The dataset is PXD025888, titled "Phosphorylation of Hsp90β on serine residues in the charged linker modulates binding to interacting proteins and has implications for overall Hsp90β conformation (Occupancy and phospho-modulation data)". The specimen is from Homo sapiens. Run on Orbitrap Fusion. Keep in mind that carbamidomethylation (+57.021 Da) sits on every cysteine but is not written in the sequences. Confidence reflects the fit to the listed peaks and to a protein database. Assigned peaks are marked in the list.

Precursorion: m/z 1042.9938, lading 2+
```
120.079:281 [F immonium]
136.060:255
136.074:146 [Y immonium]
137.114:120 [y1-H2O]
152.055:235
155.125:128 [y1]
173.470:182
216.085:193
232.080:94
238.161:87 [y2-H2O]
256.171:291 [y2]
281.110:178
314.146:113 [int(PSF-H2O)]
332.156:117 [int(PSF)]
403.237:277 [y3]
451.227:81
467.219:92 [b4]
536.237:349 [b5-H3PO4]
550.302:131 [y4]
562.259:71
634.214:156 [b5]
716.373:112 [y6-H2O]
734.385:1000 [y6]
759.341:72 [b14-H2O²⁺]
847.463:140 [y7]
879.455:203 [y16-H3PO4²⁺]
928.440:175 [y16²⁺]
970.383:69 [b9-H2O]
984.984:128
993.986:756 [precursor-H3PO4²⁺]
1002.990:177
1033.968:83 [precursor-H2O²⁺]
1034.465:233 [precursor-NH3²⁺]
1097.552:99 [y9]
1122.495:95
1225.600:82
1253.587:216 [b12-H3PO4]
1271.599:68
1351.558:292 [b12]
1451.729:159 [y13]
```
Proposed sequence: NDAR(+10.01)S(+79.97)PGSISYLPSFFTK(+8.01) (near certain)
Elemental formula: C78[13C]12H136N17[15N]6O31P; Monoisotopic mass: 2083.9735 Da; Precursor mass error: -0.2 ppm; Matched intensity: 76%; From protein: Nuclear receptor corepressor 1 (NCOR1, O75376); Location: 2180-2197; Residues whose order the peaks leave open: N1-D2, A3-R4, P6-I9, S10-Y11, P13-S14